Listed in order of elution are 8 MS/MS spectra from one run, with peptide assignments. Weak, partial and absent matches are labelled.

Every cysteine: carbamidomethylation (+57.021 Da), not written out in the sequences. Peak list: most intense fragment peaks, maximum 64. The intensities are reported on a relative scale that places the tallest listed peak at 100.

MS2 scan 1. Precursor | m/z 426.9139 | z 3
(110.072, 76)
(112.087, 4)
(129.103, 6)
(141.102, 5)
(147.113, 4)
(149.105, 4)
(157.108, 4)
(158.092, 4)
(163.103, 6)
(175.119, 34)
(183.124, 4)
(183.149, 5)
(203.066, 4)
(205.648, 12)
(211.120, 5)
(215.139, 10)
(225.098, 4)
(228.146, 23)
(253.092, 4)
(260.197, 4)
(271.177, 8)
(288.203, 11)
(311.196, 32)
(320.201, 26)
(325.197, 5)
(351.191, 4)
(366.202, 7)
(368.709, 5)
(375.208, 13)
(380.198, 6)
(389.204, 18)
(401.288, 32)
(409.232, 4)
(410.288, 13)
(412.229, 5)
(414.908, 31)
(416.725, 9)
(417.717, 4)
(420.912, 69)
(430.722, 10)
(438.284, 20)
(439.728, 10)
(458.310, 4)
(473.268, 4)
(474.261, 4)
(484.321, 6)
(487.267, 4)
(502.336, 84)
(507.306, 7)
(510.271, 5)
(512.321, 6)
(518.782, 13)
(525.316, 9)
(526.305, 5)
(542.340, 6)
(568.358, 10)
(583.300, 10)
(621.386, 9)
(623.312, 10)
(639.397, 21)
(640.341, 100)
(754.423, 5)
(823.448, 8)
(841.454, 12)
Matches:
  RAPISDHTLLR (near certain)
Calculated mass: 1277.7204 Da
Precursor error: -0.4 ppm
Cleavages seen: 9 of 10
From protein: Transmembrane protein 89 (TMEM89, A2RUT3)
Position in protein: 113-123
Observed mass: 1277.720 Da
Order not shown by the fragments: R1-A2
Assignments:
(110.072, 76) <immonium H>
(112.087, 4) <immonium R-NH3>
(129.103, 6) <unknown>
(141.102, 5) <unknown>
(147.113, 4) <unknown>
(149.105, 4) <unknown>
(157.108, 4) <y1-H2O>
(158.092, 4) <y1-NH3>
(163.103, 6) <b3++>
(175.119, 34) <y1>
(183.124, 4) <unknown>
(183.149, 5) <unknown>
(203.066, 4) <internal SD>
(205.648, 12) <unknown>
(211.120, 5) <b2-NH3>
(215.139, 10) <internal TL>
(225.098, 4) <internal DH-CO>
(228.146, 23) <b2>
(253.092, 4) <internal DH>
(260.197, 4) <unknown>
(271.177, 8) <y2-NH3>
(288.203, 11) <y2>
(311.196, 32) <y5-H2O++>
(320.201, 26) <y5++>
(325.197, 5) <b3>
(351.191, 4) <unknown>
(366.202, 7) <unknown>
(368.709, 5) <y6-H2O++>
(375.208, 13) <unknown>
(380.198, 6) <b7-H2O++>
(389.204, 18) <b7++>
(401.288, 32) <y3>
(409.232, 4) <unknown>
(410.288, 13) <a4>
(412.229, 5) <y7-H2O++>
(414.908, 31) <unknown>
(416.725, 9) <unknown>
(417.717, 4) <unknown>
(420.912, 69) <precursor-H2O+++>
(430.722, 10) <b8-H2O++>
(438.284, 20) <b4>
(439.728, 10) <b8++>
(458.310, 4) <unknown>
(473.268, 4) <unknown>
(474.261, 4) <unknown>
(484.321, 6) <y4-H2O>
(487.267, 4) <b9-H2O++>
(502.336, 84) <y4>
(507.306, 7) <b5-H2O>
(510.271, 5) <unknown>
(512.321, 6) <unknown>
(518.782, 13) <unknown>
(525.316, 9) <b5>
(526.305, 5) <y9++>
(542.340, 6) <unknown>
(568.358, 10) <unknown>
(583.300, 10) <unknown>
(621.386, 9) <y5-H2O>
(623.312, 10) <b6-NH3>
(639.397, 21) <y5>
(640.341, 100) <b6>
(754.423, 5) <y6>
(823.448, 8) <y7-H2O>
(841.454, 12) <y7>

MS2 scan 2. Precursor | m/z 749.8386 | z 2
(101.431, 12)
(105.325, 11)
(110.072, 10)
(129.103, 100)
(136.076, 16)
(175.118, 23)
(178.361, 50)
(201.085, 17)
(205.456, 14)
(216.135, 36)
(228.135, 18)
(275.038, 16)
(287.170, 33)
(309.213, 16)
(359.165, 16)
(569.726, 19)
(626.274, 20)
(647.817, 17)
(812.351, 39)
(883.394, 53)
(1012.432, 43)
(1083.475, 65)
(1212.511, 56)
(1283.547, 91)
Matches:
  SKAEAEAWYQCR (near certain)
Calculated mass: 1497.6671 Da
Precursor error: -2.9 ppm
Cleavages seen: 8 of 11
From protein: Keratin, type II cuticular Hb2 (KRT82, Q9NSB4)
Position in protein: 303-314
Observed mass: 1497.663 Da
Order not shown by the fragments: S1-K2, Y9-C11
Assignments:
(101.431, 12) <unknown>
(105.325, 11) <unknown>
(110.072, 10) <unknown>
(129.103, 100) <unknown>
(136.076, 16) <immonium Y>
(175.118, 23) <y1>
(178.361, 50) <unknown>
(201.085, 17) <internal AE>
(205.456, 14) <unknown>
(216.135, 36) <b2>
(228.135, 18) <unknown>
(275.038, 16) <unknown>
(287.170, 33) <b3>
(309.213, 16) <unknown>
(359.165, 16) <unknown>
(569.726, 19) <unknown>
(626.274, 20) <y4>
(647.817, 17) <unknown>
(812.351, 39) <y5>
(883.394, 53) <y6>
(1012.432, 43) <y7>
(1083.475, 65) <y8>
(1212.511, 56) <y9>
(1283.547, 91) <y10>

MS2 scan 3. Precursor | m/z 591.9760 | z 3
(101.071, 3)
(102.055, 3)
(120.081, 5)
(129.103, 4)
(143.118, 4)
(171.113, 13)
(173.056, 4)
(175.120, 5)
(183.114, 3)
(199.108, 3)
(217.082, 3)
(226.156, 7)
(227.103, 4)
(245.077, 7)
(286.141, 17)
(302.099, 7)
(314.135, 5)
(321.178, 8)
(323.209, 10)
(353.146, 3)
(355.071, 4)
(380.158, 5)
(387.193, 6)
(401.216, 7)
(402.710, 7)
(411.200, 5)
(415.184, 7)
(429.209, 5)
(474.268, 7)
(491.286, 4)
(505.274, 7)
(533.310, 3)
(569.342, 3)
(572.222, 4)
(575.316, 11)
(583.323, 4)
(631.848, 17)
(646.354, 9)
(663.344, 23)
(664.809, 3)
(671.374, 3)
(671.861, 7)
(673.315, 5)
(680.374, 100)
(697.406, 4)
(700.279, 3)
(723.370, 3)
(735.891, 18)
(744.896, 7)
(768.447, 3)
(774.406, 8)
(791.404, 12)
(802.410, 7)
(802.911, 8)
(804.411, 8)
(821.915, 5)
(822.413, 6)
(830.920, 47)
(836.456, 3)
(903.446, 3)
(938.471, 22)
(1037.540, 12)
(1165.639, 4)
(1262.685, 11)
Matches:
  IGDEPPKVFQASTQTR (near certain)
Calculated mass: 1772.9057 Da
Precursor error: +0.3 ppm
Cleavages seen: 12 of 15
From protein: Myeloid leukemia factor 1 (MLF1, P58340)
Position in protein: 116-131
Observed mass: 1772.906 Da
Order not shown by the fragments: A11-S12, T13-T15
Assignments:
(101.071, 3) <immonium Q>
(102.055, 3) <immonium E>
(120.081, 5) <immonium F>
(129.103, 4) <unknown>
(143.118, 4) <a2>
(171.113, 13) <b2>
(173.056, 4) <internal GD>
(175.120, 5) <y1>
(183.114, 3) <unknown>
(199.108, 3) <internal EP-CO>
(217.082, 3) <internal DE-CO>
(226.156, 7) <internal PK>
(227.103, 4) <internal EP>
(245.077, 7) <internal DE>
(286.141, 17) <b3>
(302.099, 7) <internal GDE>
(314.135, 5) <unknown>
(321.178, 8) <unknown>
(323.209, 10) <internal PPK>
(353.146, 3) <unknown>
(355.071, 4) <unknown>
(380.158, 5) <unknown>
(387.193, 6) <unknown>
(401.216, 7) <unknown>
(402.710, 7) <unknown>
(411.200, 5) <unknown>
(415.184, 7) <b4>
(429.209, 5) <unknown>
(474.268, 7) <unknown>
(491.286, 4) <unknown>
(505.274, 7) <y4>
(533.310, 3) <unknown>
(569.342, 3) <internal PPKVF>
(572.222, 4) <unknown>
(575.316, 11) <unknown>
(583.323, 4) <y10++>
(631.848, 17) <y11++>
(646.354, 9) <unknown>
(663.344, 23) <y6>
(664.809, 3) <unknown>
(671.374, 3) <y12-H2O++>
(671.861, 7) <y12-NH3++>
(673.315, 5) <unknown>
(680.374, 100) <y12++>
(697.406, 4) <internal PPKVFQ>
(700.279, 3) <unknown>
(723.370, 3) <unknown>
(735.891, 18) <y13-H2O++>
(744.896, 7) <y13++>
(768.447, 3) <unknown>
(774.406, 8) <unknown>
(791.404, 12) <y7>
(802.410, 7) <y14++>
(802.911, 8) <y14++ 13C>
(804.411, 8) <unknown>
(821.915, 5) <y15-H2O++>
(822.413, 6) <y15-NH3++>
(830.920, 47) <y15++>
(836.456, 3) <b8>
(903.446, 3) <unknown>
(938.471, 22) <y8>
(1037.540, 12) <y9>
(1165.639, 4) <y10>
(1262.685, 11) <y11>

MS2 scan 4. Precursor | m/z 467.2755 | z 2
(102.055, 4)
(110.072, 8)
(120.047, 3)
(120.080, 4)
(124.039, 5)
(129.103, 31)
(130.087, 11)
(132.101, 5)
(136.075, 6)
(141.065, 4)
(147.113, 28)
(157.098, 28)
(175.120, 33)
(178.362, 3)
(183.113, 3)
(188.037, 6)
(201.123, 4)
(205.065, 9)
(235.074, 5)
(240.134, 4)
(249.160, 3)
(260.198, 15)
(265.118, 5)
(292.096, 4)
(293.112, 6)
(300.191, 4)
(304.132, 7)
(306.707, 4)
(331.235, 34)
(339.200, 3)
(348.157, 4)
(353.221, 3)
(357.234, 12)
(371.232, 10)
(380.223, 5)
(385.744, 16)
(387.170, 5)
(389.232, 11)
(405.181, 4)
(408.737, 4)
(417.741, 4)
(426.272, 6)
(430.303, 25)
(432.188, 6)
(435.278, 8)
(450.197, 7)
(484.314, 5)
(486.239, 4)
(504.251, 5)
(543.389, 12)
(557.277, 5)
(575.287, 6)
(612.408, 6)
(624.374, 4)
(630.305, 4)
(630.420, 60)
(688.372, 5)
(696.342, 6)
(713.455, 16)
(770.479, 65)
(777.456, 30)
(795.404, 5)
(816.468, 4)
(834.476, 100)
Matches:
  VGM(+15.99)SLVALK (near certain)
Calculated mass: 932.5365 Da
Precursor error: -0.0 ppm
Cleavages seen: 8 of 8
From protein: Histone H1t (H1-6, P22492)
Position in protein: 59-67
Observed mass: 932.536 Da
Order not shown by the fragments: none
Assignments:
(102.055, 4) <unknown>
(110.072, 8) <unknown>
(120.047, 3) <unknown>
(120.080, 4) <unknown>
(124.039, 5) <unknown>
(129.103, 31) <a2>
(130.087, 11) <y1-NH3>
(132.101, 5) <unknown>
(136.075, 6) <unknown>
(141.065, 4) <unknown>
(147.113, 28) <y1>
(157.098, 28) <b2>
(175.120, 33) <unknown>
(178.362, 3) <unknown>
(183.113, 3) <internal SL-H2O>
(188.037, 6) <unknown>
(201.123, 4) <internal SL>
(205.065, 9) <internal GM(+15.99)>
(235.074, 5) <internal M(+15.99)S>
(240.134, 4) <b3-CH4SO>
(249.160, 3) <unknown>
(260.198, 15) <y2>
(265.118, 5) <unknown>
(292.096, 4) <internal GM(+15.99)S>
(293.112, 6) <unknown>
(300.191, 4) <internal SLV>
(304.132, 7) <b3>
(306.707, 4) <y6-H2O++>
(331.235, 34) <y3>
(339.200, 3) <unknown>
(348.157, 4) <internal M(+15.99)SL>
(353.221, 3) <unknown>
(357.234, 12) <y7-CH4SO++>
(371.232, 10) <internal SLVA>
(380.223, 5) <y7-H2O++>
(385.744, 16) <y8-CH4SO++>
(387.170, 5) <unknown>
(389.232, 11) <y7++>
(405.181, 4) <internal GM(+15.99)SL>
(408.737, 4) <y8-H2O++>
(417.741, 4) <y8++>
(426.272, 6) <unknown>
(430.303, 25) <y4>
(432.188, 6) <unknown>
(435.278, 8) <precursor-CH4SO++>
(450.197, 7) <unknown>
(484.314, 5) <unknown>
(486.239, 4) <b5-H2O>
(504.251, 5) <b5>
(543.389, 12) <y5>
(557.277, 5) <unknown>
(575.287, 6) <unknown>
(612.408, 6) <y6-H2O>
(624.374, 4) <unknown>
(630.305, 4) <unknown>
(630.420, 60) <y6>
(688.372, 5) <unknown>
(696.342, 6) <unknown>
(713.455, 16) <y7-CH4SO>
(770.479, 65) <y8-CH4SO>
(777.456, 30) <y7>
(795.404, 5) <unknown>
(816.468, 4) <y8-H2O>
(834.476, 100) <y8>

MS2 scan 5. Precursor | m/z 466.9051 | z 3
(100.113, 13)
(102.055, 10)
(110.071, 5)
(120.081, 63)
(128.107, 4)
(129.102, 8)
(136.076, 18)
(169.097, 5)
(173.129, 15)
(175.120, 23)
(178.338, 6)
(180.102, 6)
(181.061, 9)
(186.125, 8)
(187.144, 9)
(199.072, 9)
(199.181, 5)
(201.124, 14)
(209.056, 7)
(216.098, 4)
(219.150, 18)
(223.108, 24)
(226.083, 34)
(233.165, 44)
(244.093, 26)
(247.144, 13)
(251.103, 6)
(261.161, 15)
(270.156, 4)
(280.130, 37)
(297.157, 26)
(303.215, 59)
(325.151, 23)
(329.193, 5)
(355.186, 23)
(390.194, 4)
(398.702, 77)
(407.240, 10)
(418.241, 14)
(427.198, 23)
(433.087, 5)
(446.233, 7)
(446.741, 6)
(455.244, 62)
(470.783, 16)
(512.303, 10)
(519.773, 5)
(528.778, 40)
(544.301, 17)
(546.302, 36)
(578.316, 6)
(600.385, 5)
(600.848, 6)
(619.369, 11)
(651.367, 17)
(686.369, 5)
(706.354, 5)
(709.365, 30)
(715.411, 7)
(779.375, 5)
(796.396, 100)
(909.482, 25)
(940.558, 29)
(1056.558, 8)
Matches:
  ENVFLSYQDKR (near certain)
Calculated mass: 1397.6939 Da
Precursor error: -0.3 ppm
Cleavages seen: 9 of 10
From protein: V-set and immunoglobulin domain-containing protein 8 (VSIG8, P0DPA2)
Position in protein: 74-84
Observed mass: 1397.693 Da
Order not shown by the fragments: E1-N2
Assignments:
(100.113, 13) <unknown>
(102.055, 10) <a1>
(110.071, 5) <unknown>
(120.081, 63) <immonium F>
(128.107, 4) <unknown>
(129.102, 8) <unknown>
(136.076, 18) <immonium Y>
(169.097, 5) <unknown>
(173.129, 15) <internal LS-CO>
(175.120, 23) <y1>
(178.338, 6) <unknown>
(180.102, 6) <unknown>
(181.061, 9) <unknown>
(186.125, 8) <unknown>
(187.144, 9) <unknown>
(199.072, 9) <unknown>
(199.181, 5) <unknown>
(201.124, 14) <internal LS>
(209.056, 7) <unknown>
(216.098, 4) <a2>
(219.150, 18) <internal VF-CO>
(223.108, 24) <internal SY-CO>
(226.083, 34) <b2-H2O>
(233.165, 44) <internal FL-CO>
(244.093, 26) <b2>
(247.144, 13) <internal VF>
(251.103, 6) <internal SY>
(261.161, 15) <internal FL>
(270.156, 4) <unknown>
(280.130, 37) <unknown>
(297.157, 26) <unknown>
(303.215, 59) <y2>
(325.151, 23) <b3-H2O>
(329.193, 5) <unknown>
(355.186, 23) <y5++>
(390.194, 4) <unknown>
(398.702, 77) <y6++>
(407.240, 10) <unknown>
(418.241, 14) <y3>
(427.198, 23) <unknown>
(433.087, 5) <unknown>
(446.233, 7) <unknown>
(446.741, 6) <unknown>
(455.244, 62) <y7++>
(470.783, 16) <unknown>
(512.303, 10) <unknown>
(519.773, 5) <y8-H2O++>
(528.778, 40) <y8++>
(544.301, 17) <unknown>
(546.302, 36) <y4>
(578.316, 6) <y9++>
(600.385, 5) <unknown>
(600.848, 6) <unknown>
(619.369, 11) <unknown>
(651.367, 17) <unknown>
(686.369, 5) <unknown>
(706.354, 5) <unknown>
(709.365, 30) <y5>
(715.411, 7) <unknown>
(779.375, 5) <y6-NH3>
(796.396, 100) <y6>
(909.482, 25) <y7>
(940.558, 29) <unknown>
(1056.558, 8) <y8>

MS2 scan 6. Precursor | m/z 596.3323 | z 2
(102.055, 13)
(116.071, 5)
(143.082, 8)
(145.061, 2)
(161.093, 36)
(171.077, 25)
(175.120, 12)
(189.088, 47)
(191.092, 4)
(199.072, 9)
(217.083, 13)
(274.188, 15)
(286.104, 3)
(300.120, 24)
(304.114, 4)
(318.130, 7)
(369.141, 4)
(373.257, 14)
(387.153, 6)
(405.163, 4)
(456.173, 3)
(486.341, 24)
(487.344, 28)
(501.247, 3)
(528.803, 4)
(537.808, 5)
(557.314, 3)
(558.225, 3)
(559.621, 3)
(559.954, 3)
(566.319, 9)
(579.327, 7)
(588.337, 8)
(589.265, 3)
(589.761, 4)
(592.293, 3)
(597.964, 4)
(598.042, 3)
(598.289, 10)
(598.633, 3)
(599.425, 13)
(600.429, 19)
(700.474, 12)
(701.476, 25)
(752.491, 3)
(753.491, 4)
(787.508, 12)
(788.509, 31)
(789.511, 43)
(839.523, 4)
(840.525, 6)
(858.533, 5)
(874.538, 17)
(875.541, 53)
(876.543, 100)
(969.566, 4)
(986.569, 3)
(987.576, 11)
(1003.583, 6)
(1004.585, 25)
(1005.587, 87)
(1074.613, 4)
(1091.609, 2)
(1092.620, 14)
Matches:
  TSESSTILVVR (near certain)
Calculated mass: 1190.6507 Da
Precursor error: -0.5 ppm
Cleavages seen: 9 of 10
Observed mass: 1190.650 Da
Order not shown by the fragments: T1-S2
Assignments:
(102.055, 13) <immonium E>
(116.071, 5) <unknown>
(143.082, 8) <unknown>
(145.061, 2) <unknown>
(161.093, 36) <a2>
(171.077, 25) <b2-H2O>
(175.120, 12) <y1>
(189.088, 47) <b2>
(191.092, 4) <unknown>
(199.072, 9) <unknown>
(217.083, 13) <unknown>
(274.188, 15) <y2>
(286.104, 3) <internal SES-H2O>
(300.120, 24) <b3-H2O>
(304.114, 4) <internal SES>
(318.130, 7) <b3>
(369.141, 4) <unknown>
(373.257, 14) <y3>
(387.153, 6) <b4-H2O>
(405.163, 4) <b4>
(456.173, 3) <unknown>
(486.341, 24) <y4>
(487.344, 28) <unknown>
(501.247, 3) <unknown>
(528.803, 4) <unknown>
(537.808, 5) <unknown>
(557.314, 3) <unknown>
(558.225, 3) <unknown>
(559.621, 3) <unknown>
(559.954, 3) <unknown>
(566.319, 9) <unknown>
(579.327, 7) <unknown>
(588.337, 8) <unknown>
(589.265, 3) <unknown>
(589.761, 4) <unknown>
(592.293, 3) <unknown>
(597.964, 4) <unknown>
(598.042, 3) <unknown>
(598.289, 10) <unknown>
(598.633, 3) <unknown>
(599.425, 13) <y5>
(600.429, 19) <unknown>
(700.474, 12) <y6>
(701.476, 25) <unknown>
(752.491, 3) <unknown>
(753.491, 4) <unknown>
(787.508, 12) <y7>
(788.509, 31) <unknown>
(789.511, 43) <unknown>
(839.523, 4) <unknown>
(840.525, 6) <unknown>
(858.533, 5) <unknown>
(874.538, 17) <y8>
(875.541, 53) <unknown>
(876.543, 100) <unknown>
(969.566, 4) <unknown>
(986.569, 3) <unknown>
(987.576, 11) <unknown>
(1003.583, 6) <y9>
(1004.585, 25) <unknown>
(1005.587, 87) <unknown>
(1074.613, 4) <unknown>
(1091.609, 2) <unknown>
(1092.620, 14) <unknown>

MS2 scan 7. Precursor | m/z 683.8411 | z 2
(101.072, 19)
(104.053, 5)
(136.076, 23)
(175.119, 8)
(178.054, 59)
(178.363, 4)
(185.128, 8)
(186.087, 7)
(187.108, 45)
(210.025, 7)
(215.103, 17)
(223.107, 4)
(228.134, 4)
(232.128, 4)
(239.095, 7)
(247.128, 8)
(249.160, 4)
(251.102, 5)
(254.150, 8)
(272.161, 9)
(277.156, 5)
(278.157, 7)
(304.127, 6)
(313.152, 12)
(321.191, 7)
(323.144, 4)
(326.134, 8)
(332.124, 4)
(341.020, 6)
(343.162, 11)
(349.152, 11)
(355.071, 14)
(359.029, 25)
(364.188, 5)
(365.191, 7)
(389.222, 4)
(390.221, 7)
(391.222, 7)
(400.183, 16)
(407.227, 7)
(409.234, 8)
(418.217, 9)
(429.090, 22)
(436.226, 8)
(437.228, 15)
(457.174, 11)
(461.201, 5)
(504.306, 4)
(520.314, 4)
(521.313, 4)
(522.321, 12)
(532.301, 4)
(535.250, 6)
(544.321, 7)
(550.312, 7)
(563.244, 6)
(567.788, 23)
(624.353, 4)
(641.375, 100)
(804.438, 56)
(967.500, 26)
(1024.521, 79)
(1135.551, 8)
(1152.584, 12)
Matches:
  DVQGYYPGQLAR (near certain)
Calculated mass: 1365.6677 Da
Precursor error: -0.0 ppm
Cleavages seen: 7 of 11
From protein: Protein SPMIP3 (SPMIP3, Q5SVJ3)
Position in protein: 28-39
Observed mass: 1365.668 Da
Order not shown by the fragments: D1-V2, G8-A11
Assignments:
(101.072, 19) <immonium Q>
(104.053, 5) <unknown>
(136.076, 23) <immonium Y>
(175.119, 8) <y1>
(178.054, 59) <unknown>
(178.363, 4) <unknown>
(185.128, 8) <internal LA>
(186.087, 7) <internal QG>
(187.108, 45) <a2>
(210.025, 7) <unknown>
(215.103, 17) <b2>
(223.107, 4) <unknown>
(228.134, 4) <internal VQ>
(232.128, 4) <unknown>
(239.095, 7) <unknown>
(247.128, 8) <unknown>
(249.160, 4) <unknown>
(251.102, 5) <unknown>
(254.150, 8) <unknown>
(272.161, 9) <unknown>
(277.156, 5) <unknown>
(278.157, 7) <unknown>
(304.127, 6) <unknown>
(313.152, 12) <unknown>
(321.191, 7) <y6++>
(323.144, 4) <unknown>
(326.134, 8) <b3-NH3>
(332.124, 4) <unknown>
(341.020, 6) <unknown>
(343.162, 11) <b3>
(349.152, 11) <internal QGY>
(355.071, 14) <unknown>
(359.029, 25) <unknown>
(364.188, 5) <unknown>
(365.191, 7) <unknown>
(389.222, 4) <unknown>
(390.221, 7) <unknown>
(391.222, 7) <unknown>
(400.183, 16) <b4>
(407.227, 7) <unknown>
(409.234, 8) <unknown>
(418.217, 9) <unknown>
(429.090, 22) <unknown>
(436.226, 8) <unknown>
(437.228, 15) <unknown>
(457.174, 11) <unknown>
(461.201, 5) <unknown>
(504.306, 4) <unknown>
(520.314, 4) <unknown>
(521.313, 4) <unknown>
(522.321, 12) <unknown>
(532.301, 4) <unknown>
(535.250, 6) <a5>
(544.321, 7) <y5>
(550.312, 7) <unknown>
(563.244, 6) <b5>
(567.788, 23) <unknown>
(624.353, 4) <y6-NH3>
(641.375, 100) <y6>
(804.438, 56) <y7>
(967.500, 26) <y8>
(1024.521, 79) <y9>
(1135.551, 8) <y10-NH3>
(1152.584, 12) <y10>

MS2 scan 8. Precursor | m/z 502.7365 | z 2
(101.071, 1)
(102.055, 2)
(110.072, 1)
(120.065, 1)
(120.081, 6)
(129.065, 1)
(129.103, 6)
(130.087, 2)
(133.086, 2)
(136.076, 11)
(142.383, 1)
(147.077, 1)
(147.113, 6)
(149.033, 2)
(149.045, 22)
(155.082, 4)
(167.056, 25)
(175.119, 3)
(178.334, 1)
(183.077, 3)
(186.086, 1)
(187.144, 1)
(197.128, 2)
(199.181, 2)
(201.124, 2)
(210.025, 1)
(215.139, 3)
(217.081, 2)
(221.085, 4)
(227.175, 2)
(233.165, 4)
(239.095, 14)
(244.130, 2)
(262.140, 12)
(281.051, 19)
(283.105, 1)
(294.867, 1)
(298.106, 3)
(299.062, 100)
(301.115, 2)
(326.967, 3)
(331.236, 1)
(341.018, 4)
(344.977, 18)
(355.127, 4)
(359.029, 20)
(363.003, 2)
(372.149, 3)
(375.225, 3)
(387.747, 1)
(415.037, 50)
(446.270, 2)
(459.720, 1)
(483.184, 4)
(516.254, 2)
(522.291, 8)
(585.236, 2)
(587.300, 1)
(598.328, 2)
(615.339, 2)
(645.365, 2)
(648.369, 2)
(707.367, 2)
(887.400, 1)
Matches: no confident match
Observed mass: 1003.458 Da

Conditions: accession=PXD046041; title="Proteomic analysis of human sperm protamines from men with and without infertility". Origin (species): Homo sapiens. The digesting enzyme was trypsin. These spectra were measured on Orbitrap Fusion Lumos.